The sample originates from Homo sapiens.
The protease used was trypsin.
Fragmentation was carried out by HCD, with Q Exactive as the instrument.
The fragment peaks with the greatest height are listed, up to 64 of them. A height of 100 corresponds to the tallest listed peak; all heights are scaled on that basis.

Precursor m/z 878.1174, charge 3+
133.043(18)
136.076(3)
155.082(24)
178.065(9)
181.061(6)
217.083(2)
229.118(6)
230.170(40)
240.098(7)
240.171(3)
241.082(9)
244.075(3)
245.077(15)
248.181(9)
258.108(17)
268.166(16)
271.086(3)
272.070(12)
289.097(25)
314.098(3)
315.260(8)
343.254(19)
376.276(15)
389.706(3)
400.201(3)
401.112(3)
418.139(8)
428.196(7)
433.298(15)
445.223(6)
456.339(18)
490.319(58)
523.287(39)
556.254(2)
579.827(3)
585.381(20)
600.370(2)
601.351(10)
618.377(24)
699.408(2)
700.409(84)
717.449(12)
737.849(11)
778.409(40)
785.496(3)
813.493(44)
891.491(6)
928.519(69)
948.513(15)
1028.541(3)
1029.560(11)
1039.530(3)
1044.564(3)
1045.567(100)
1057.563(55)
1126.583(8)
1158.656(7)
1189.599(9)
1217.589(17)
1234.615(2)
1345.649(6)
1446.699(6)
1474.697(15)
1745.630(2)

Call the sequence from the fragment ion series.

Precursor m/z 878.1174 at 3+ works out to 2631.330 Da neutral mass.

Series: y; read from: C-terminus; start: water plus a proton (19.018):
y1 376.276: +357.258 = K(+229.16)
y2 433.298: +57.022 = G
y3 490.319: +57.021 = G
y4 618.377: +128.058 = Q
y5 778.409: +160.032 = C(+57.02)
y6 891.491: +113.082 = L/I
y7 948.513: +57.022 = G
y8 1045.567: +97.054 = P
y9 1158.656: +113.089 = L/I
The whole peptide (MH+) lies 1473.68 above the last y ion, matching an unassigned stretch

b series | from N-terminus | start H+ (1.007):
b1 343.254: +342.247 = L/I with the terminal +229.16
b2 456.339: +113.085 = L/I
b3 585.381: +129.042 = E
b4 700.409: +115.028 = D
b5 813.493: +113.084 = L/I
b6 928.519: +115.026 = D
b7 1057.563: +129.044 = E
b8 1217.589: +160.026 = C(+57.02)
b9 1345.649: +128.060 = Q
b10 1474.697: +129.048 = E

Peptide: [TMT6plex]-ILEDIDEC[Carbamidomethyl]QELPGLC[Carbamidomethyl]QGGK[TMT6plex] | calculated mass: 2631.329 Da. The steps do not tell L from I, so the letters chosen there are not shown by the ladders.

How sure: 0.99
Fragment matches: y1 +K[TMT6plex] at 376.276; y2 +G at 433.298; y3 +G at 490.319; y4 +Q at 618.377; y5 +C[Carbamidomethyl] at 778.409; y5++ at 389.706; y6 +L at 891.491; y7 +G at 948.513; y8 +P at 1045.567; y8++ at 523.287; y9 +L at 1158.656; y9++ at 579.827; b1 +[TMT6plex]-I at 343.254; b2 +L at 456.339; b3 +E at 585.381; b4 +D at 700.409; b5 +I at 813.493; b6 +D at 928.519; b7 +E at 1057.563; b8 +C[Carbamidomethyl] at 1217.589; b9 +Q at 1345.649; b10 +E at 1474.697; y4-H2O at 600.370; y4-NH3 at 601.351; y8-NH3 at 1028.541; a1 at 315.260; a5 at 785.496; a7 at 1029.560; a8 at 1189.599; a10 at 1446.699; int(PG) at 155.082; int(ED-CO) at 217.083; int(DI) at 229.118; int(QE-H2O) at 240.098; int(ED) at 245.077; int(QE) at 258.108; int(LPG) at 268.166; int(C[Carbamidomethyl]Q) at 289.097; int(EC[Carbamidomethyl]Q) at 418.139; int(PGLC[Carbamidomethyl]) at 428.196; int(PGLC[Carbamidomethyl]Q) at 556.254; C(cam) immonium at 133.043; whole tag at 230.170